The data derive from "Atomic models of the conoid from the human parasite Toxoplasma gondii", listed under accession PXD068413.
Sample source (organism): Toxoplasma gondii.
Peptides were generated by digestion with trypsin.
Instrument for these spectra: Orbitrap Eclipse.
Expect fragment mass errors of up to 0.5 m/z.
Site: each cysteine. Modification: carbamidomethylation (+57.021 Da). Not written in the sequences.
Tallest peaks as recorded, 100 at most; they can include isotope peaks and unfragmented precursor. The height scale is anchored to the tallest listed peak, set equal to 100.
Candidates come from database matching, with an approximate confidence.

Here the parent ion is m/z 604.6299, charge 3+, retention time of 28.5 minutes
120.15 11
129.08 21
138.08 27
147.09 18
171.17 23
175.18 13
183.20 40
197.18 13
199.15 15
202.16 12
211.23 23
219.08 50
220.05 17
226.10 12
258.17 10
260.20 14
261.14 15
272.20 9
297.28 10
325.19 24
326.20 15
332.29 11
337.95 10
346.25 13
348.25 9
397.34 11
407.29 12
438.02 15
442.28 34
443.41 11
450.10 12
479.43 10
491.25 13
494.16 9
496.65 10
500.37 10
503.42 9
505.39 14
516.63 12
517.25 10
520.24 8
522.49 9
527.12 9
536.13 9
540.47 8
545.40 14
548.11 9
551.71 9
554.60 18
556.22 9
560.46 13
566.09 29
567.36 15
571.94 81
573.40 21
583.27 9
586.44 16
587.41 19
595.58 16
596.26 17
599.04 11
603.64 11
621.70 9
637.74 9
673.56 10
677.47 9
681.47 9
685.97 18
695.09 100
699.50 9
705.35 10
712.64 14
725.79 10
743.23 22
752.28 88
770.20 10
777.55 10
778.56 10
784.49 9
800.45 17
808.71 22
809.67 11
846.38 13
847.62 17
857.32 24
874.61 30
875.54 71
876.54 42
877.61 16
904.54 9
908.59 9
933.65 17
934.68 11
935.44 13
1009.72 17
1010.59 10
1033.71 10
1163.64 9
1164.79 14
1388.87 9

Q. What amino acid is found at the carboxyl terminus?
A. Lysine, written K.

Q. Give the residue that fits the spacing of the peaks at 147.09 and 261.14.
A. A residue mass of 114.04, that of asparagine (N), matches the observed gap of 114.05.

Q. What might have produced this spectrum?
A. VPLNPQMDEDKHFNK
Confidence: 0.99
Lower-ranked matches: -

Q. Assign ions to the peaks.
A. 120.15 -> imm. F | 129.08 -> y1-H2O | 147.09 -> y1 | 197.18 -> b2 | 261.14 -> y2 | 545.40 -> y4 | 571.94 -> y14 3+ | 673.56 -> y5 | 695.09 -> y11 2+ | 752.28 -> y12 2+ | 808.71 -> y13 2+ | 1163.64 -> y9

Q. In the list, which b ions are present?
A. b2.

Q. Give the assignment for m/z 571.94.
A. m/z 571.94 is due to y14 3+, that is, the last 14 residues (PLNPQMDEDKHFNK), charge 3+.